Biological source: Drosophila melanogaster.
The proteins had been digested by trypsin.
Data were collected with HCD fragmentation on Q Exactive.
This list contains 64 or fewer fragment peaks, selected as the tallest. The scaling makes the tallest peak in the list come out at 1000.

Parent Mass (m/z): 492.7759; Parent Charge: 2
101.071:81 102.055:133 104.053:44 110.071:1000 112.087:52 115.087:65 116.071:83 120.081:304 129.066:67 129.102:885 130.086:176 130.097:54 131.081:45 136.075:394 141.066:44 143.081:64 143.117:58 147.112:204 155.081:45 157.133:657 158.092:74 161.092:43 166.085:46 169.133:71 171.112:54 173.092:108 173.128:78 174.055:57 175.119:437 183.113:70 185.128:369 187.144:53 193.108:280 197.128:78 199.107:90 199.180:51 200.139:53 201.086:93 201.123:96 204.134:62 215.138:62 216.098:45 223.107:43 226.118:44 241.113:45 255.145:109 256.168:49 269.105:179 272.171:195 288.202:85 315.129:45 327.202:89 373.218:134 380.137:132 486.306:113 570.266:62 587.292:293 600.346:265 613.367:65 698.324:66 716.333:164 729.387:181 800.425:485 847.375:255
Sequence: ALAENLTPR, 99%
Calculated monoisotopic mass: 983.5400 Da | Intensity explained: 33% | Cleavages seen: 7 of 8 | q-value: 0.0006 | From protein: Methionine--tRNA ligase, cytoplasmic (MetRS, A1ZBE9) | Location: 312-320
Peak labels: [(157.133, "a2"), (800.425, "y7"), (175.119, "y1"), (185.128, "b2"), (600.346, "y5"), (272.171, "y2"), (729.387, "y6"), (373.218, "y3"), (102.055, "imm(E)"), (486.306, "y4"), (255.145, "y2-NH3"), (158.092, "y1-NH3"), (112.087, "imm(R-NH3)"), (256.168, "b3"), (315.129, "AEN internal")]